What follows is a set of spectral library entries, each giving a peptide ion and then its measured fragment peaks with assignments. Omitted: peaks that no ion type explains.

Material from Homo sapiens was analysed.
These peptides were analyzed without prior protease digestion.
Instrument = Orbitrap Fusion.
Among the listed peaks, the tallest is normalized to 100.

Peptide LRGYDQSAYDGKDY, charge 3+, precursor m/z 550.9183
136.075 <41> (Y immonium)
186.124 <18> (internal GK)
279.096 <4> (y2-H2O+)
301.151 <15> (internal DGK)
380.661 <9> (y6++)
416.178 <16> (y7++)
425.203 <8> (y3+)
462.282 <5> (a4+)
464.213 <9> (y4-H2O+)
482.224 <30> (y4+)
490.278 <9> (b4+)
579.242 <27> (y5-H2O+)
597.251 <61> (y5+)
605.304 <100> (b5+)
733.362 <45> (b6+)
760.315 <74> (y6+)
792.401 <13> (a7+)
802.384 <72> (b7-H2O+)
820.393 <39> (b7+)
831.347 <14> (y7+)
863.437 <26> (a8+)
874.410 <4> (b8-NH3+)
891.429 <51> (b8+)
918.383 <10> (y8+)
Estimated probability: 0.99